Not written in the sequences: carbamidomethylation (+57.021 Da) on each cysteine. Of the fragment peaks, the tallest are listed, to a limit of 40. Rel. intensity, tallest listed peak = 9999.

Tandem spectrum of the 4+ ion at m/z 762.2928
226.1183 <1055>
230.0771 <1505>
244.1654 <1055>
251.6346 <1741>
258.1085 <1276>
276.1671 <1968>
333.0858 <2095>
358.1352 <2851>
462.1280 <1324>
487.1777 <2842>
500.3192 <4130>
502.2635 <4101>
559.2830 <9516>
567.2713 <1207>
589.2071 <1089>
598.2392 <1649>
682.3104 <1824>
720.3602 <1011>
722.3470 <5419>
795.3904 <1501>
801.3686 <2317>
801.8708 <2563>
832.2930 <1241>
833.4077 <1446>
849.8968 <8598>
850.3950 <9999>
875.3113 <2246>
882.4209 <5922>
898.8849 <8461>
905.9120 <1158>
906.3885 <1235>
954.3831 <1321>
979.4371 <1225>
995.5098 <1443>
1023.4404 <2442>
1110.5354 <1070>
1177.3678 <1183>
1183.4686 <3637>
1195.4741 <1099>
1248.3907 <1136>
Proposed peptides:
#1 DKDDDGGEDDDANCNLICGDEYGPETR isolated at M+1 [0.35]
#2 DKDDDGGEDDDANCN[Deamidated]LICGDEYGPETR [0.30]
#3 DKDDDGGEDDDAN[Deamidated]CNLICGDEYGPETR [0.25]
From protein: ATP-dependent RNA helicase A (DHX9, Q08211); Measured neutral mass: 3045.142 Da (M+1 peak)
Fragment ions under the best match:
226.1183 <1055> = b2-H2O
230.0771 <1505> = internal DGG
244.1654 <1055> = ?
251.6346 <1741> = y4^2
258.1085 <1276> = ?
276.1671 <1968> = y2
333.0858 <2095> = internal CGD
358.1352 <2851> = ?
462.1280 <1324> = internal CGDE
487.1777 <2842> = ?
500.3192 <4130> = ?
502.2635 <4101> = y4
559.2830 <9516> = y5
567.2713 <1207> = ?
589.2071 <1089> = b5
598.2392 <1649> = ?
682.3104 <1824> = ?
720.3602 <1011> = ?
722.3470 <5419> = y6
795.3904 <1501> = ?
801.3686 <2317> = ?
801.8708 <2563> = ?
832.2930 <1241> = b8
833.4077 <1446> = ?
849.8968 <8598> = ?
850.3950 <9999> = ?
875.3113 <2246> = b16^2
882.4209 <5922> = ?
898.8849 <8461> = ?
905.9120 <1158> = ?
906.3885 <1235> = ?
954.3831 <1321> = ?
979.4371 <1225> = ?
995.5098 <1443> = ?
1023.4404 <2442> = y9
1110.5354 <1070> = ?
1177.3678 <1183> = b11
1183.4686 <3637> = y10
1195.4741 <1099> = ?
1248.3907 <1136> = ?

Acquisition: Organism of origin: Homo sapiens. Sample conditions: material: colorectal cancer cell line; extract: HAMMOC phosphopeptide enrichment (TiO2); strain: HT29. Protease: trypsin. Fragmentation used: HCD.